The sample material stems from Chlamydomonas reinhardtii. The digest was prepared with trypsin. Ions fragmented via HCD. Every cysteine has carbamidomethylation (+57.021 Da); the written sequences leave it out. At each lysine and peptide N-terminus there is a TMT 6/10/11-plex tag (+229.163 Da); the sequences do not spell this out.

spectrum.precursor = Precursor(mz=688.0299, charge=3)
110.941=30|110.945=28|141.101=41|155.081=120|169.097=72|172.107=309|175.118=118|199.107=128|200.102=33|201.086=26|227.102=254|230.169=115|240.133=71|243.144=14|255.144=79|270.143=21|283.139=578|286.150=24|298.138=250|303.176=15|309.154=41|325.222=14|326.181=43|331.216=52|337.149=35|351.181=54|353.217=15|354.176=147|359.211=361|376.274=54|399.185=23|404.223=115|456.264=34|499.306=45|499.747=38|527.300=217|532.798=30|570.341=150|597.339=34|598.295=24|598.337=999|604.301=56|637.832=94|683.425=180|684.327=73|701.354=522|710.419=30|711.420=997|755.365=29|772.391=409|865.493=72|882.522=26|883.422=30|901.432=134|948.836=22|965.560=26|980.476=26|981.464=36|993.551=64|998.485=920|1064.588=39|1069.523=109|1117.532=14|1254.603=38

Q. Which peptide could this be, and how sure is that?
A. EPAALPGQAPEAPAETQR
Estimated confidence: high

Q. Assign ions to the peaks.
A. b4 = 598.34, b5 = 711.42, y9 = 998.49, int. PGQ = 283.14, y6 = 701.35, y7 = 772.39, b1 = 359.21, int. QA-CO = 172.11, int. PE = 227.10, int. APE = 298.14, b3 = 527.30, a5 = 683.43, a4 = 570.34, int. PGQA = 354.18, y8 = 901.43, int. PE-CO = 199.11, int. PG = 155.08, y1 = 175.12, y3 = 404.22, tag ion = 230.17, y10 = 1069.52, y6-NH3 = 684.33, int. PA = 169.10, b7 = 865.49, int. PAA = 240.13, b8 = 993.55, y5 = 604.30, y6++ = 351.18, a1 = 331.22, a3 = 499.31, int. PA-CO = 141.10, b9 = 1064.59, y9++ = 499.75, y12 = 1254.60, y9-NH3 = 981.46, b2 = 456.26, int. QA = 200.10, y8-H2O = 883.42, y7-NH3 = 755.37, y9-H2O = 980.48, a8 = 965.56, int. EA = 201.09, y2-NH3 = 286.15, int. PAET = 399.19, int. PAAL = 353.22, y2 = 303.18

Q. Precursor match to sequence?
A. Taking 688.0304 as the calculated m/z, the error equals -0.7 ppm.

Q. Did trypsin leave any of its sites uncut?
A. None present.

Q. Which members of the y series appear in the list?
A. y1, y2, y3, y5, y6, y7, y8, y9, y10 and y12.